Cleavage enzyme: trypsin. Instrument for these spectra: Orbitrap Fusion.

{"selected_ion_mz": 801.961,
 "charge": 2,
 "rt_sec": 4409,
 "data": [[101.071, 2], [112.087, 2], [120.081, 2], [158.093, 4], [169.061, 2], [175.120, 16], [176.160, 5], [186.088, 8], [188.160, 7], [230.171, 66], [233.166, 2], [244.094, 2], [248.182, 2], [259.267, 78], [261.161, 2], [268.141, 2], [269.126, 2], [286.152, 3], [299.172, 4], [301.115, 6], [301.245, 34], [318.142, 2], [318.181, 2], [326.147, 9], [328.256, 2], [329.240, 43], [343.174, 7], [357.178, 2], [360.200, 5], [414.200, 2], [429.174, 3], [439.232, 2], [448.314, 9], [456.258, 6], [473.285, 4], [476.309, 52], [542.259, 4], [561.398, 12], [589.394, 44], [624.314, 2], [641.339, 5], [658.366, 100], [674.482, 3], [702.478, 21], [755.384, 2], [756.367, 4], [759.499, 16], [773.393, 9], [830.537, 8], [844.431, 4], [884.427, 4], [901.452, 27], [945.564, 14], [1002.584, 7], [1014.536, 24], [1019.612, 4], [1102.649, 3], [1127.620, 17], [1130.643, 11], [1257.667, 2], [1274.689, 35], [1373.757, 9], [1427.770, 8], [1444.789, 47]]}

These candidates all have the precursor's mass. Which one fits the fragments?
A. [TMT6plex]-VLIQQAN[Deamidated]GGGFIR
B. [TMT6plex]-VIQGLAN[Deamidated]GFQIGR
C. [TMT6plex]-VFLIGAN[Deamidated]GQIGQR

It's C: [TMT6plex]-VFLIGAN[Deamidated]GQIGQR.

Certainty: 99%
Peak identities:
Imm-Q 101.071
Imm-R-NH3 112.087
Imm-F 120.081
y1-NH3 158.093
y1 175.120
internal-GQ 186.088
tag ion 230.171
internal-FL-CO 233.166
internal-GAN[Deamidated] 244.094
internal-FL 261.161
y2-NH3 286.152
internal-GQI 299.172
internal-N[Deamidated]GQ 301.115
a1 301.245
b1 329.240
y3-NH3 343.174
internal-IGAN[Deamidated] 357.178
y3 360.200
internal-N[Deamidated]GQI 414.200
a2 448.314
y4-NH3 456.258
y4 473.285
b2 476.309
a3 561.398
b3 589.394
y6-NH3 641.339
y6 658.366
a4 674.482
b4 702.478
y7-NH3 756.367
b5 759.499
y7 773.393
b6 830.537
y8 844.431
y9-NH3 884.427
y9 901.452
b7 945.564
b8 1002.584
y10 1014.536
a9 1102.649
y11 1127.620
b9 1130.643
y12-NH3 1257.667
y12 1274.689